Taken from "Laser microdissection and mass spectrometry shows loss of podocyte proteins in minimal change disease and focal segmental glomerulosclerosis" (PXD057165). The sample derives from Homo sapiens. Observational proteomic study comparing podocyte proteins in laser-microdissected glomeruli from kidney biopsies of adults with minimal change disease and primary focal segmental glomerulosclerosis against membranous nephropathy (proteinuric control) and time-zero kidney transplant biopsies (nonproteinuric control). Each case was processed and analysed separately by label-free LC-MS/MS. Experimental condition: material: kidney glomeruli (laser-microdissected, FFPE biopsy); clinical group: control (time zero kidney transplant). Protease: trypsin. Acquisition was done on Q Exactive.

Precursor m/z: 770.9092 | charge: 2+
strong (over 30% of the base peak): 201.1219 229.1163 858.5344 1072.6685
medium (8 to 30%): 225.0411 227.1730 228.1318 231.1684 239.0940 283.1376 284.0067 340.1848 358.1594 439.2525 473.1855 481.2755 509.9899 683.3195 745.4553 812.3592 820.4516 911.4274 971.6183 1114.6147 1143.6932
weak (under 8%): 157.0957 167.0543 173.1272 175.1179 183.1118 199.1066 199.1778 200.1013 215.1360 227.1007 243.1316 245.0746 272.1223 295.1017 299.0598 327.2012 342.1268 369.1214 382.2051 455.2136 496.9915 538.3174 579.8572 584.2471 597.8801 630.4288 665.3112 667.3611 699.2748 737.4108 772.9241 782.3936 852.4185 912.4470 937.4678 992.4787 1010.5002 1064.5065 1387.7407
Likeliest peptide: DIEDPEIVVQATVL
Posterior probability: 0.99
Next best: n/a
Mods: none
Formula: C68H113N15O25
Mass error: +0.4 ppm
Share of listed intensity explained: 38%
Bonds covered: 8 of 13
Organism: Homo sapiens
Stretches of unproven order: D1-I2, P5-E6, Q10-T12, V13-L14
Peak assignments:
201.12 a(2)
229.12 b(2)
231.17 y(2)
327.20 int(VVQ)
340.18 int(PEI)
342.13 int(EDP)
358.16 b(3)
439.25 int(PEIV)
473.19 b(4)
538.32 int(PEIVV)
699.27 b(6)
812.36 b(7)
911.43 b(8)
992.48 b(9)-H2O
1010.50 b(9)